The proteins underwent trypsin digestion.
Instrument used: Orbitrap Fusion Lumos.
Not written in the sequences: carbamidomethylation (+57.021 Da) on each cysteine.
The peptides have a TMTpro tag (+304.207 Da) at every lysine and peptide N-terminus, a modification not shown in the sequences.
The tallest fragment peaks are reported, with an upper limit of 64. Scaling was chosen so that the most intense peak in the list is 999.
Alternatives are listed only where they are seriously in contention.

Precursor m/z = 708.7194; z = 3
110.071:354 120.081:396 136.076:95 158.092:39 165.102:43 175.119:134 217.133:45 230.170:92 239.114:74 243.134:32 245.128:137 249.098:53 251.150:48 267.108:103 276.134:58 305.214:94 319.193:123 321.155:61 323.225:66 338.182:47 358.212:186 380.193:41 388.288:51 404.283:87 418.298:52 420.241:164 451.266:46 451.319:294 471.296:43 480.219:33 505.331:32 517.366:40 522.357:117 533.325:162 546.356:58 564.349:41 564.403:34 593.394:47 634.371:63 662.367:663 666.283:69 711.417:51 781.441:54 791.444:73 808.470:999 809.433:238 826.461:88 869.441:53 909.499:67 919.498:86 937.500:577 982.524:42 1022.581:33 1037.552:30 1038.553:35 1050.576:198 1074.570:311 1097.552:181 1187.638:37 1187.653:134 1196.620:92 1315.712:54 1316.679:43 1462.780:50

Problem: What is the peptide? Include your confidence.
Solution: DLEFQLHEPFLLYR
Conf.: 0.99
Also possible: nothing close

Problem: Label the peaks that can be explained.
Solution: imm H (110.071) | imm F (120.081) | imm Y (136.076) | y1-NH3 (158.092) | y1 (175.119) | internal PF-CO (217.133) | internal HE-CO (239.114) | internal LE (243.134) | internal PF (245.128) | internal HE-H2O (249.098) | internal LH (251.150) | internal HE (267.108) | internal FQ (276.134) | tag ion (305.214) | y2-NH3 (321.155) | y2 (338.182) | internal PFL (358.212) | internal LHE (380.193) | b1 (420.241) | y3 (451.266) | internal PFLL (471.296) | a2 (505.331) | b2 (533.325) | y4 (564.349) | a3 (634.371) | b3 (662.367) | y5 (711.417) | a4 (781.441) | y6-NH3 (791.444) | y6 (808.470) | b4 (809.433) | a5 (909.499) | b5 (937.500) | a6 (1022.581) | b6 (1050.576) | y8 (1074.570) | b7 (1187.638) | y9 (1187.653) | y10 (1315.712) | b8 (1316.679) | y11 (1462.780)